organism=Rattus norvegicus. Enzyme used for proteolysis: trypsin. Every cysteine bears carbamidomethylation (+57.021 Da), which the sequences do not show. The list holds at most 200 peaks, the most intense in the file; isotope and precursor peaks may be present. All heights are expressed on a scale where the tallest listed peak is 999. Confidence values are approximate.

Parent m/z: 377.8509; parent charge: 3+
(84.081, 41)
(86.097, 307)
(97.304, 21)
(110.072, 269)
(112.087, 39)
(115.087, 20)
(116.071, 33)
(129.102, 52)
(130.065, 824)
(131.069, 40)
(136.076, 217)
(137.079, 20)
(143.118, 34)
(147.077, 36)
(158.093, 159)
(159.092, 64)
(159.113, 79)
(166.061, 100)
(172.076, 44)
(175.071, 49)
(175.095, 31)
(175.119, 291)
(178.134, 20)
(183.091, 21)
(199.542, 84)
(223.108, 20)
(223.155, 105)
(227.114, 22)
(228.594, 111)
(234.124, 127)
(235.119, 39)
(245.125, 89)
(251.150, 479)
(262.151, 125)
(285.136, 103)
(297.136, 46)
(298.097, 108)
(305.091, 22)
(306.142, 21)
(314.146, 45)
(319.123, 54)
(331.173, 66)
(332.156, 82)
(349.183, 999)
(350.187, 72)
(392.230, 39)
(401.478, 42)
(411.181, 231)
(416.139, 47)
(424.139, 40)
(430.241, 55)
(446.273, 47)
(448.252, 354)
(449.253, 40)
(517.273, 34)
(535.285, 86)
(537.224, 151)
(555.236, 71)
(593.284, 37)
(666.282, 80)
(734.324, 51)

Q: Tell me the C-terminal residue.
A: Arginine, written R.

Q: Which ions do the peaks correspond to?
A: 175.12 y1 +R | 262.15 y2 +S | 349.18 y3 +S | 175.10 y3++ | 448.25 y4 +V | 535.29 y5 +S | 251.15 b2 +LH | 411.18 b3 +C | 158.09 y1-NH3 | 245.13 y2-NH3 | 331.17 y3-H2O | 332.16 y3-NH3 | 430.24 y4-H2O | 517.27 y5-H2O | 666.28 b5-H2O | 223.16 a2 | 147.08 internal SS-CO | 175.07 internal SS | 298.10 internal HC | 86.10 immonium L/I | 110.07 immonium H | 112.09 immonium R-NH3 | 159.09 immonium W | 350.19 y3 13C | 449.25 y4 13C

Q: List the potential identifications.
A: LHCWSVSSR
Match confidence: very high
Could also be: none in contention

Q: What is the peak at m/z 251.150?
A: Peak at m/z 251.150, assigned b2: the first 2 residues (LH), charge 1+.

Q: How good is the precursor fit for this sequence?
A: Calc. m/z 377.8503, error +1.6 ppm.